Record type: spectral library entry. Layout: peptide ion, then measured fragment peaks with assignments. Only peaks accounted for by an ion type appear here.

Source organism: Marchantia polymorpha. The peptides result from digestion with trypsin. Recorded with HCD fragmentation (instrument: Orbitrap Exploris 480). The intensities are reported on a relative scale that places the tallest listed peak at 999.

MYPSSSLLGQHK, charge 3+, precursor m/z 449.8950
	129.10 / 285 "y1-H2O"
	130.09 / 55 "y1-NH3"
	136.08 / 427 "imm. Y"
	147.11 / 77 "y1"
	157.10 / 280 "PS-CO internal"
	167.08 / 66 "PS-H2O internal"
	185.09 / 173 "PS internal"
	266.16 / 134 "y2-H2O"
	267.12 / 999 "a2"
	284.17 / 248 "y2"
	295.11 / 66 "b2"
	359.16 / 67 "PSSS internal"
	469.25 / 315 "y4"
	472.24 / 48 "PSSSL internal"
	527.29 / 179 "y10^2"
	582.33 / 263 "y5"
	695.42 / 71 "y6"
	782.45 / 118 "y7"
	869.48 / 252 "y8"
	938.50 / 55 "y9-H2O"
	956.51 / 389 "y9"
How sure: 0.99

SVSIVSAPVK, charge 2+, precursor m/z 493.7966
	129.10 / 32 "y1-H2O"
	130.09 / 20 "y1-NH3"
	147.11 / 77 "y1"
	159.11 / 999 "a2"
	169.10 / 28 "b2-H2O"
	169.13 / 47 "PV-CO internal"
	173.13 / 182 "SI-CO internal"
	187.11 / 282 "b2"
	197.13 / 49 "PV internal"
	201.12 / 93 "SI internal"
	246.18 / 16 "y2"
	256.13 / 113 "b3-H2O"
	274.14 / 75 "b3"
	282.18 / 10 "VSI-H2O internal"
	300.19 / 27 "VSI internal"
	325.22 / 21 "y3-H2O"
	343.23 / 390 "y3"
	355.20 / 18 "VSAP internal"
	359.23 / 13 "a4"
	369.21 / 51 "b4-H2O"
	387.22 / 23 "b4"
	414.27 / 80 "y4"
	501.30 / 166 "y5"
	600.37 / 308 "y6"
	713.45 / 80 "y7"
	782.48 / 12 "y8-H2O"
	800.49 / 412 "y8"
How sure: 0.99

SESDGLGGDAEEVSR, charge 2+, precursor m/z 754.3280
	189.09 / 192 "a2"
	217.08 / 254 "b2"
	260.09 / 120 "SDG internal"
	262.15 / 80 "y2"
	458.15 / 78 "b5-H2O"
	690.34 / 177 "y6"
	805.37 / 76 "y7"
	862.39 / 239 "y8"
	919.41 / 999 "y9"
	1032.50 / 130 "y10"
	1089.52 / 255 "y11"
	1204.54 / 75 "y12"
	1291.58 / 162 "y13"
How sure: 0.99

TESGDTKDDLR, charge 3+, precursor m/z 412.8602
	145.06 / 63 "SG internal"
	175.12 / 141 "y1"
	189.09 / 65 "ES-CO internal"
	203.10 / 547 "a2"
	213.09 / 61 "b2-H2O"
	217.08 / 44 "ES internal"
	231.10 / 204 "b2"
	260.09 / 123 "SGD internal"
	288.20 / 999 "y2"
	323.68 / 108 "y5^2"
	361.13 / 51 "SGDT internal"
	374.20 / 211 "y6^2"
	403.23 / 116 "y3"
	431.72 / 53 "y7^2"
	494.74 / 57 "y9-H2O^2"
	503.74 / 256 "y9^2"
	518.25 / 353 "y4"
	559.26 / 93 "y10-H2O^2"
	646.35 / 227 "y5"
	747.40 / 140 "y6"
	919.44 / 62 "y8"
How sure: 0.99